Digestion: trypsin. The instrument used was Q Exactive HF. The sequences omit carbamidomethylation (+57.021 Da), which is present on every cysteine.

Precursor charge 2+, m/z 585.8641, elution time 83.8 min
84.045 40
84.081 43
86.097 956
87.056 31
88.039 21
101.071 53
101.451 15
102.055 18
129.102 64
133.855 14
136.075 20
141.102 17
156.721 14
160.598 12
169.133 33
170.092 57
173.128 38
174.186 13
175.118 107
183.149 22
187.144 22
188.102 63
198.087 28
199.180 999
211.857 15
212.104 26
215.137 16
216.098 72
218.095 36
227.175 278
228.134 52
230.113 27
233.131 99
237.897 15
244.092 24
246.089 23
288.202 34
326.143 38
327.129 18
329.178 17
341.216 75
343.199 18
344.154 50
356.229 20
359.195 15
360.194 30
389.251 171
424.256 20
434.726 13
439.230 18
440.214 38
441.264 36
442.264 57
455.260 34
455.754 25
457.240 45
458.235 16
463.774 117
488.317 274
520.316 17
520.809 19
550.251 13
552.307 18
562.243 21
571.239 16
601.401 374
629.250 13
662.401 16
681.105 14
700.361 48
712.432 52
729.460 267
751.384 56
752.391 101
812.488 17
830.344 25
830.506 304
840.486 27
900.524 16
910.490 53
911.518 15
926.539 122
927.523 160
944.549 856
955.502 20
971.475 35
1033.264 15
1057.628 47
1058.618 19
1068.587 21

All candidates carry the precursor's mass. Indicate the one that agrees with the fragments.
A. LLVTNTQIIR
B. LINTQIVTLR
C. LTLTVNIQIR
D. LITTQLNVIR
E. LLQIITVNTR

The answer is LINTQIVTLR, option B. Counting the matched b and y ions gives 5 for A, 12 for B, 4 for C, 5 for D and 4 for E.

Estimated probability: 0.99
Interpreted peaks:
175.118: y1
288.202: y2
389.251: y3
488.317: y4
601.401: y5
729.460: y6
830.506: y7
944.549: y8
1057.628: y9
227.175: b2
341.216: b3
442.264: b4
712.432: y6-NH3
356.229: y6-H2O++
812.488: y7-H2O
926.539: y8-H2O
927.523: y8-NH3
463.774: y8-H2O++
520.316: y9-H2O++
520.809: y9-NH3++
424.256: b4-H2O
552.307: b5-H2O
199.180: a2
187.144: TL-CO internal
188.102: NT-CO internal
198.087: NT-H2O internal
215.137: TL internal
216.098: NT internal
228.134: IN internal
230.113: TQ internal
326.143: NTQ-H2O internal
329.178: INT internal
343.199: TQI internal
344.154: NTQ internal
457.240: INTQ internal
84.045: immonium Q-NH3
86.097: immonium L/I
87.056: immonium N
101.071: immonium Q